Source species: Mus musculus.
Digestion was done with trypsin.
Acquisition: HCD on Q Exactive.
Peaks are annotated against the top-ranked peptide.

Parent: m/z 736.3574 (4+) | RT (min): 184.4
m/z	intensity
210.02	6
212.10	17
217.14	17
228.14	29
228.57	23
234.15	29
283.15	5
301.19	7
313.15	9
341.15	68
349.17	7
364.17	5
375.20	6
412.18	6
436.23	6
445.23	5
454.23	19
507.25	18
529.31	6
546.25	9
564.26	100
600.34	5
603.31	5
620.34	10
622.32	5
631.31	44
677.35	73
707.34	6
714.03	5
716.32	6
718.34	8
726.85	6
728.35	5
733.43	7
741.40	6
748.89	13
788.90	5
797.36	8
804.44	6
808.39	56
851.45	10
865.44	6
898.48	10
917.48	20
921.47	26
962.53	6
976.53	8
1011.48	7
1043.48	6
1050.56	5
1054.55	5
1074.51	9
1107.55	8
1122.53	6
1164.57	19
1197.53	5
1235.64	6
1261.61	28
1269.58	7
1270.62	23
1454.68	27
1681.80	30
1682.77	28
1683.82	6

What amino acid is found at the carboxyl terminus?
K (lysine).

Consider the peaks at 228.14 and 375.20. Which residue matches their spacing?
The separation is 147.06, consistent with phenylalanine (F) at residue mass 147.07.

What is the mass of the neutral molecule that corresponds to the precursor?
2941.400 Da, found by subtracting 1.00728 from the m/z and multiplying the difference by 4.

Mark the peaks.
* 212.10 = internal PGG
* 228.14 = b2
* 234.15 = y2
* 341.15 = internal PGGE
* 349.17 = y3
* 375.20 = b3
* 412.18 = internal PEGQ
* 454.23 = internal PGGEL
* 507.25 = y5
* 546.25 = y6-H2O
* 564.26 = y6
* 631.31 = y13^2
* 677.35 = y7
* 808.39 = y8
* 921.47 = y9
* 1011.48 = b18^2
* 1107.55 = y11
* 1164.57 = y12
* 1261.61 = y13
* 1270.62 = b10
* 1681.80 = b14

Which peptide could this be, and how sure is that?
NIFSFYLNRDPEGQPGGELMLGGTDSK
Match confidence: almost certain, 99%

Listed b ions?
b2, b3, b10, b14 and b18.

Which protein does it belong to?
Cathepsin D (Ctsd, P18242), residues 225 to 251; the same sequence is also encoded elsewhere (other genes: 1).

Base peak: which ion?
You are looking at y6 at m/z 564.26, which corresponds to the last 6 residues (GGTDSK), charge 1+.

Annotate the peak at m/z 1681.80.
What appears at m/z 1681.80 is b14, namely the first 14 residues (NIFSFYLNRDPEGQ), charge 1+.